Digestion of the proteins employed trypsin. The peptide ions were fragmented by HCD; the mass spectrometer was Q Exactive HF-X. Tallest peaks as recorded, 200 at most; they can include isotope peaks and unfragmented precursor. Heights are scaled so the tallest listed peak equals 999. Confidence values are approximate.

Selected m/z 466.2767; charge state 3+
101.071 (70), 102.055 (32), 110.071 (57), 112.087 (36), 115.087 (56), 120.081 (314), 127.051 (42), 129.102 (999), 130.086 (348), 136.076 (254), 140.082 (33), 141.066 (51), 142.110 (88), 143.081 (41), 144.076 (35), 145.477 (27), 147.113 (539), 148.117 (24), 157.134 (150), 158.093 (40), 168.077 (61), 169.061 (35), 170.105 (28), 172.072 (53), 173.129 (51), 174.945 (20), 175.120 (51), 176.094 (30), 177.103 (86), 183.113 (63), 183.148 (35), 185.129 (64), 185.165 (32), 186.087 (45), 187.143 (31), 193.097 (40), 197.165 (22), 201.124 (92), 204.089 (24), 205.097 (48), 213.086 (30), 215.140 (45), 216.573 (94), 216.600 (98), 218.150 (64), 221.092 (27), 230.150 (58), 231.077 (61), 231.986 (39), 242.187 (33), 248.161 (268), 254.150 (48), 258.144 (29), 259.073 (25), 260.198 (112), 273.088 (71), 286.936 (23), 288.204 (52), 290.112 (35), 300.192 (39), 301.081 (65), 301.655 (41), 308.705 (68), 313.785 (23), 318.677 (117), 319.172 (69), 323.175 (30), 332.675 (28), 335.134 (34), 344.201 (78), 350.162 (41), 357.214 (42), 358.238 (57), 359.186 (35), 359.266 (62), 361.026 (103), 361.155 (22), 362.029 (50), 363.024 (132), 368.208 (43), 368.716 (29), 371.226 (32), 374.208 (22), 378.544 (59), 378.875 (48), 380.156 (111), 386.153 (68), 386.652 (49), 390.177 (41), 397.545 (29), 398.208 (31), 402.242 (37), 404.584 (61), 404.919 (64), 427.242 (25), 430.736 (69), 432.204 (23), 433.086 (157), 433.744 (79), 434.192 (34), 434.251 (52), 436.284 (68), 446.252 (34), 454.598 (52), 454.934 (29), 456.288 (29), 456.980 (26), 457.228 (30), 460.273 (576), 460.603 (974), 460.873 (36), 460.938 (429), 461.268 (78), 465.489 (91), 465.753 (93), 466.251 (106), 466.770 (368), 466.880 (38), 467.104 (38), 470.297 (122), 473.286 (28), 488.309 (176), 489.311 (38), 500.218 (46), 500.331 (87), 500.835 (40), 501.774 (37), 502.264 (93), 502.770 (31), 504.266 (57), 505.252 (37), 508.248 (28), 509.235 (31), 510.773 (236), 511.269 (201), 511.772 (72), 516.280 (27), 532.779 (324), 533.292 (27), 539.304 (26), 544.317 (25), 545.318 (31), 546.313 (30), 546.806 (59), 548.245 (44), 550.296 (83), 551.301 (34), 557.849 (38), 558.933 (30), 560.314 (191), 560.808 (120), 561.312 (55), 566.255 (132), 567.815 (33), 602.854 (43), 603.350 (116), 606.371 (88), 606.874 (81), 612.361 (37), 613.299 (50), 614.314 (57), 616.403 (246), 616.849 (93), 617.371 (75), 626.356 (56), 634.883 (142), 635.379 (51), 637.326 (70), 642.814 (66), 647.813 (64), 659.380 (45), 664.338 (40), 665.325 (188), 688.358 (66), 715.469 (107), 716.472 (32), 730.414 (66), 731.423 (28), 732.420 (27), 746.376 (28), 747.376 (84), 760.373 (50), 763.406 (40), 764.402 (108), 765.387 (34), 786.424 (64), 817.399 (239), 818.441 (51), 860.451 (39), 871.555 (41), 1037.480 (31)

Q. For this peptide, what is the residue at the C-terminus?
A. Lysine [K].

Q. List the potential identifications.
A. QGPDKGVVKEVLK
Probability correct: 99%

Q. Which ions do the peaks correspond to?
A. a1 (101.07), immonium E (102.06), y1-H2O (129.10), y1-NH3 (130.09), y1 (147.11), y1 13C (148.12), a2 (158.09), b2-H2O (168.08), b2-NH3 (169.06), b2 (186.09), internal PD (213.09), internal KE-CO (230.15), y2-H2O (242.19), internal KE (258.14), y2 (260.20), y5-NH3++ (300.19), y5++ (308.71), b7-H2O++ (332.68), internal VKE (357.21), y6++ (358.24), y3 (359.27), b4-H2O (380.16), y11+++ (404.58), y11+++ 13C (404.92), y8++ (436.28), b9-H2O++ (446.25), precursor-H2O+++ (460.27), precursor-NH3+++ (460.60), precursor-NH3+++ 13C (460.94), y4-H2O (470.30), y4 (488.31), y4 13C (489.31), y9++ (500.33), y9++ 13C (500.84), b5-H2O (508.25), b5-NH3 (509.24), b10-H2O++ (510.77), y10++ (557.85), b11-H2O++ (560.31), b11-NH3++ (560.81), b11-NH3++ 13C (561.31), b6-NH3 (566.26), y11++ (606.37), y11++ 13C (606.87), y5 (616.40), b12-H2O++ (616.85), y12++ (634.88), y12++ 13C (635.38), b7-H2O (664.34), b7-NH3 (665.33), y6 (715.47), y6 13C (716.47), b8-H2O (763.41), b8-NH3 (764.40), y8 (871.56)